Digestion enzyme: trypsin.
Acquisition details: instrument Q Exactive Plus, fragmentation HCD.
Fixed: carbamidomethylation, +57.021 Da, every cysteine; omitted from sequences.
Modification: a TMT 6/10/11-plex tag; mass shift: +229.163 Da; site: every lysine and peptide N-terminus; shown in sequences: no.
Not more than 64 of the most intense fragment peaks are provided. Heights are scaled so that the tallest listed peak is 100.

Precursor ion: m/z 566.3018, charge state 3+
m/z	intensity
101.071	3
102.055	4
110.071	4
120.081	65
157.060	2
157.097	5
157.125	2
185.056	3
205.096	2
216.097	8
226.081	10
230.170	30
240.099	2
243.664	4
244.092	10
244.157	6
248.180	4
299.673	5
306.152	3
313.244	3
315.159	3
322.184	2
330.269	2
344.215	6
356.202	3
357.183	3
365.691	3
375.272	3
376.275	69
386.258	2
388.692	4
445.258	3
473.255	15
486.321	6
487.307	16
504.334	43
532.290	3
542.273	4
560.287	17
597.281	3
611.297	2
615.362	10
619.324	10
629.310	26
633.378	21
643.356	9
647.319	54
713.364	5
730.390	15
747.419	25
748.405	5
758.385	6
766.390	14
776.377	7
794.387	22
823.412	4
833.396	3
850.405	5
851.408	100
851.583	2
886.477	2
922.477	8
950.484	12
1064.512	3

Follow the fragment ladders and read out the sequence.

Precursor neutral mass is 1695.884 Da (m/z 566.3018, charge state 3+).

y series, read from the C-terminus, starting from water plus a proton (19.018):
y1 376.275: +357.257 = K(+229.16)
y2 504.334: +128.059 = Q
y3 633.378: +129.044 = E
y4 747.419: +114.041 = N
Last y -> MH+ (whole peptide): 949.47 = a gap of unknown composition

From a start of one proton (1.007), the b ions read from the N-terminal end:
b1 344.215: +343.208 = N with the terminal +229.16
b2 473.255: +129.040 = E
b3 560.287: +87.032 = S
b4 647.319: +87.032 = S
b5 794.387: +147.068 = F
b6 851.408: +57.021 = G
b7 950.484: +99.076 = V
b8 1064.512: +114.028 = N
From: last b ion; to: whole peptide (MH+ - H2O); difference: 614.37 = a gap of unknown composition

With a calculated mass of 1695.883 Da, NESSFGVNEQK is the matched peptide.

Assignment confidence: high
Peaks accounted for:
Imm-Q	101.071
Imm-E	102.055
Imm-F	120.081
int GV	157.097
int FG	205.096
int NE-CO	216.097
int NE-H2O	226.081
tag ion	230.170
int NE	244.092
y2-NH3++	244.157
b1	344.215
y1	376.275
a2	445.258
b2	473.255
y2-H2O	486.321
y2-NH3	487.307
y2	504.334
a3	532.290
b3-H2O	542.273
b3	560.287
y3-H2O	615.362
a4	619.324
b4-H2O	629.310
y3	633.378
b4	647.319
y4-NH3	730.390
y4	747.419
a5	766.390
b5-H2O	776.377
b5	794.387
a6	823.412
b6-H2O	833.396
b6	851.408
y6-NH3	886.477
a7	922.477
b7	950.484
b8	1064.512